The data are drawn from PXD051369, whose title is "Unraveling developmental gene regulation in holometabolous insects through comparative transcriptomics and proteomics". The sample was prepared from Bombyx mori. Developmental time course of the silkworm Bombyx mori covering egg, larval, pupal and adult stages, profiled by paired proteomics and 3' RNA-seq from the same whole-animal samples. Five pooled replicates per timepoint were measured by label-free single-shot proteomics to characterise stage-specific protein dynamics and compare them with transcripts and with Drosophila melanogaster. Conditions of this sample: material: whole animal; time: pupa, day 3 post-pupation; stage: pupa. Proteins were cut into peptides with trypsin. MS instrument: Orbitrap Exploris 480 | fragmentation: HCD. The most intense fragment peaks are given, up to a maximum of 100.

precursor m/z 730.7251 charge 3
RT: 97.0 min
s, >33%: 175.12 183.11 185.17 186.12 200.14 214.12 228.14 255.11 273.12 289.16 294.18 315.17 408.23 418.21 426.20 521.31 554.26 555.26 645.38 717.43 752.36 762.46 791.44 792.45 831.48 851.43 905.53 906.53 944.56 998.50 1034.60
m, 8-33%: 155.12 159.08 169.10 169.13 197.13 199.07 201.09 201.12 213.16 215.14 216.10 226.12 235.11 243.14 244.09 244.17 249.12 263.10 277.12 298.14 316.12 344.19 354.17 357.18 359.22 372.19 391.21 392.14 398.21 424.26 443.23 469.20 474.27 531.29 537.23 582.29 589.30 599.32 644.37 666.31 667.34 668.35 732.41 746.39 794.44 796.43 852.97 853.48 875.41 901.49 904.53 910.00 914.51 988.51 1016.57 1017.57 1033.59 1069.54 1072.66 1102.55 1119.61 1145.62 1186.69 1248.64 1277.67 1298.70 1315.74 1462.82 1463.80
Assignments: 294.18 -> y(2) +FK; 408.23 -> y(3) +N; 521.31 -> y(4) +I; 717.43 -> y(6) +PV; 359.22 -> y(6)²⁺; 831.48 -> y(7) +N; 944.56 -> y(8) +L; 1072.66 -> y(9) +K; 1186.69 -> y(10) +N; 1315.74 -> y(11) +E; 1462.82 -> y(12) +F; 796.43 -> y(13)²⁺ +E; 852.97 -> y(14)²⁺ +L; 910.00 -> y(15)²⁺ +N; 159.08 -> b(2) +GT; 273.12 -> b(3) +N; 372.19 -> b(4) +V; 599.32 -> b(6) +NL; 1298.70 -> y(11)-NH3; 901.49 -> y(15)-NH3²⁺; 255.11 -> b(3)-H2O; 354.17 -> b(4)-H2O; 469.20 -> b(5)-NH3; 582.29 -> b(6)-NH3; 344.19 -> a(4); 315.17 -> int(TNV); 357.18 -> int(NLE); 424.26 -> int(LNPV); 474.27 -> int(VINF)
Best hit: GTNVNLEFENKLNPVINFK
Certainty: very strong
Modifications: none | Calculated mass: 2189.1481 Da | Mass error: +2.5 ppm | Intensity explained: 31% | Cleavages seen: 15 of 18 | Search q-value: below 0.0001 | Source protein: Apolipophorin protein (I, G1UIS8) | Position in protein: 1183-1201 | Taxon: Bombyx mori | Measured neutral mass: 2189.153 Da | Residues whose order the peaks leave open: G1-T2, P14-V15, F18-K19